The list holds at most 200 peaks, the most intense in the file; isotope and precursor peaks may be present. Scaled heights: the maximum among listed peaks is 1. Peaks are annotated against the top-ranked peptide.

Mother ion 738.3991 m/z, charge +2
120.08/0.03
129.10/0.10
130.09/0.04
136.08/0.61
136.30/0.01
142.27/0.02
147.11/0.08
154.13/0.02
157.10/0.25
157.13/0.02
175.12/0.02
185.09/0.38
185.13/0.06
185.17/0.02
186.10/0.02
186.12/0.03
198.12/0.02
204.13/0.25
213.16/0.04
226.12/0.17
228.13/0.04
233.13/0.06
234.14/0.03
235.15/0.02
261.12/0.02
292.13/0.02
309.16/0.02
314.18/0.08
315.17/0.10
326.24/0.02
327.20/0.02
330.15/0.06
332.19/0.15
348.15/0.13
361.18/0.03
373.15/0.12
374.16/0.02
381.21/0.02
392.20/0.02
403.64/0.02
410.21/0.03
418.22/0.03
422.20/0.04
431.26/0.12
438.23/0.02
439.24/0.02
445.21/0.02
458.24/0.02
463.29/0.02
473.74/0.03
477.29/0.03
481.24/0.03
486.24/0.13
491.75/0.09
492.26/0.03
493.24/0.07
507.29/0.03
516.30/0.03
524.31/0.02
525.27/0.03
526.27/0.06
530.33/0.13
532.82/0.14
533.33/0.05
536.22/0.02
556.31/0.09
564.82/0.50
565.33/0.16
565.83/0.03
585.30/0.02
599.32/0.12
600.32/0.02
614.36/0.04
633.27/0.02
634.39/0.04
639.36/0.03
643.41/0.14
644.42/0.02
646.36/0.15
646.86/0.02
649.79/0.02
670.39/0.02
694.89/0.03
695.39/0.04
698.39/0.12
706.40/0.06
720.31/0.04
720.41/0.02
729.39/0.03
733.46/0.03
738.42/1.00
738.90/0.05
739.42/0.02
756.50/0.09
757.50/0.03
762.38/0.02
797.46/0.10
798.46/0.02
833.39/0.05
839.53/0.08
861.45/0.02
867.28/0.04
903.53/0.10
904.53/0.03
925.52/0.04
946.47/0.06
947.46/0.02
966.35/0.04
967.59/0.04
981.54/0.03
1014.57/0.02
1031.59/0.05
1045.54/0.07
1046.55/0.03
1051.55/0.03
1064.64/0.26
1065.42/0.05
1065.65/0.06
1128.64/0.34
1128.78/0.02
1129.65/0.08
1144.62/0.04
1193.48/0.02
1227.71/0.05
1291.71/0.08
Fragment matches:
ion	m/z
y(1)-H2O	129.10
y(1)-NH3	130.09
immonium Y	136.08
y(1)	147.11
a(2)	157.10
b(2)	185.09
internal IV-CO	185.17
b(2) 13C	186.10
y(2)-H2O	186.12
internal PQ-CO	198.12
y(2)	204.13
internal IV	213.16
internal PQ	226.12
internal VQ	228.13
internal PY-CO	233.13
internal PY	261.12
y(3)-H2O	314.18
y(3)-NH3	315.17
internal IIV	326.24
internal VVQ	327.20
b(3)-H2O	330.15
y(3)	332.19
b(3)	348.15
internal PQM(+15.99)	373.15
internal PQM(+15.99) 13C	374.16
y(4)	431.26
b(4)	445.21
internal PYPQ	486.24
y(9)^2+	516.30
y(5)	530.33
y(10)-CH4SO^2+	532.82
y(10)-CH4SO^2+ 13C	533.33
internal YPQM(+15.99)	536.22
y(10)-NH3^2+	556.31
y(10)^2+	564.82
y(10)^2+ 13C	565.33
y(10)^2+ 13C2	565.83
internal PQM(+15.99)II	599.32
internal PQM(+15.99)II 13C	600.32
y(11)-CH4SO^2+	614.36
internal PYPQM(+15.99)	633.27
y(6)	643.41
y(6) 13C	644.42
y(11)^2+	646.36
y(11)^2+ 13C	646.86
y(12)^2+	694.89
y(12)^2+ 13C	695.39
internal PQM(+15.99)IIV	698.39
parent-CH4SO^2+	706.40
b(6)	720.31
parent-H2O^2+	729.39
y(7)	756.50
y(7) 13C	757.50
b(7)	833.39
y(8)-CH4SO	839.53
y(8)	903.53
y(8) 13C	904.53
b(8)	946.47
y(9)-CH4SO	967.59
b(9)-CH4SO	981.54
y(9)-NH3	1014.57
y(9)	1031.59
b(9)	1045.54
b(9) 13C	1046.55
y(10)-CH4SO	1064.64
y(10)-CH4SO 13C	1065.65
y(10)	1128.64
y(10) 13C	1129.65
y(11)-CH4SO	1227.71
y(11)	1291.71
Peptide: SPYPQM(+15.99)IIVVQGK (prob. 0.99)
Modifications: oxidation on M6
Chemical formula: C67H110N16O19S
Monoisotopic mass: 1474.7854 Da
Precursor mass error: -1.2 ppm
Matched intensity: 71%
Bonds covered: 12 of 12
Source protein: Cupin type-1 domain-containing protein (GLYMA_13G123500, A0A0R0GMV1)
Cleavage: one end was not made by the enzyme

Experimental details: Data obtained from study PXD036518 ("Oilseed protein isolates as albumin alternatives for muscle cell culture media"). Alkaline extraction (pH 12.5), acid precipitation (pH 4.5), resolubilization at pH 7.2, 3 kDa ultrafiltration; DTT/IAA, S-trap trypsin digestion; nanoLC C18 100-min gradient, Orbitrap Exploris 480 DDA. The proteins had been digested by trypsin. Mass spectrometer Orbitrap Exploris 480, fragmentation HCD.